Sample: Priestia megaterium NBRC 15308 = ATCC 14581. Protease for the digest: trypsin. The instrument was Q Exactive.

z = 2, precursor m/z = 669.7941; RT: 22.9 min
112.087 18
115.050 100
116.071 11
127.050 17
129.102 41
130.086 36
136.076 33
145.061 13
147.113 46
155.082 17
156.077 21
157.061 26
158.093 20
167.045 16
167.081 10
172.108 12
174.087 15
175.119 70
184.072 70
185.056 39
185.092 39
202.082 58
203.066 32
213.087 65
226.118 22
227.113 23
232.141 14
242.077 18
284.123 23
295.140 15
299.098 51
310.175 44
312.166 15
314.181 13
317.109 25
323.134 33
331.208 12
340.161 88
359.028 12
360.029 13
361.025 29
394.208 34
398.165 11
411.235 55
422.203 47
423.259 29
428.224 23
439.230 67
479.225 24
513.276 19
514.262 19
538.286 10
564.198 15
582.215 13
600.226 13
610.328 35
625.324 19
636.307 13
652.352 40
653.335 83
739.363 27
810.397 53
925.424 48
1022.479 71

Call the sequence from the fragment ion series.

Neutral mass 1337.574 Da (precursor m/z 669.7941, 2+).

Beginning at water plus a proton (19.018), read the y ions from the C-terminus:
y1 147.113: +128.095 = K
y2 310.175: +163.062 = Y
y3 423.259: +113.084 = L/I
y4 538.286: +115.027 = D
y5 625.324: +87.038 = S
y6 739.363: +114.039 = N
y7 810.397: +71.034 = A
y8 925.424: +115.027 = D
y9 1022.479: +97.055 = P
Final y -> MH+: 316.10 = residues left unassigned

b ladder from the N-terminus, baseline proton = 1.007:
b(n) 115.050: +114.043 = maybe N, or G + G
b(n) 202.082: +87.032 = S
b(n) 317.109: +115.027 = D
b(n) 600.226: +283.117 = a gap that fits P + W (order open)

What the steps support is (114.043 Da)SDPDANSDLYK; they leave the rest open. L = Leu or Ile.

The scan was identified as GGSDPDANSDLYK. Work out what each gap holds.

114.043 Da is GG, whose residues add up to 114.043.
The whole peptide comes to 1337.574 Da, against 1337.574 measured.

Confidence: secure
Peak annotations:
115.050: b2
129.102: y1-H2O
130.086: y1-NH3
136.076: immonium Y
147.113: y1
174.087: a3
184.072: b3-H2O
202.082: b3
284.123: internal PDA
299.098: b4-H2O
310.175: y2
317.109: b4
398.165: internal PDAN
423.259: y3
538.286: y4
582.215: b7-H2O
600.226: b7
625.324: y5
739.363: y6
810.397: y7
925.424: y8
1022.479: y9